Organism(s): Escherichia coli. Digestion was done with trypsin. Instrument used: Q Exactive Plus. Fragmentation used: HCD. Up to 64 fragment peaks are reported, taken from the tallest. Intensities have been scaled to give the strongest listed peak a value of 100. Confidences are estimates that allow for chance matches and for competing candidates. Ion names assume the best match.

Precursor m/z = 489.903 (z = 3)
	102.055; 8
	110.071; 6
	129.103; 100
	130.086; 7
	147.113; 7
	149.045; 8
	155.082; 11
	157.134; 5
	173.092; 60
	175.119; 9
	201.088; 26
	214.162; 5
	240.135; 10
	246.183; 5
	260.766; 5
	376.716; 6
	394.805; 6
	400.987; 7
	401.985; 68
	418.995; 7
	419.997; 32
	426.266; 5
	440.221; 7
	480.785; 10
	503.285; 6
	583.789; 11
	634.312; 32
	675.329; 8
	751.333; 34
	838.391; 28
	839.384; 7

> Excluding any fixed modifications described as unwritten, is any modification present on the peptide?
No reportable modification.

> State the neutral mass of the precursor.
1466.687 Da, obtained as 3 × (m/z − 1.00728).

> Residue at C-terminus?
Lysine, i.e. K.

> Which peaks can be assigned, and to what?
| m/z | ion |
|---|---|
| 102.06 | imm(E) |
| 129.10 | y1-H2O |
| 130.09 | y1-NH3 |
| 147.11 | y1 |
| 173.09 | a2 |
| 201.09 | b2 |
| 246.18 | y2 |
| 503.29 | y4 |
| 583.79 | y10^2 |
| 634.31 | y11^2 |
| 675.33 | y6 |
| 838.39 | y7 |

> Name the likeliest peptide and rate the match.
AETAEKYGDEQVK
Certainty: very high, 99%
Lower-ranked matches: nothing close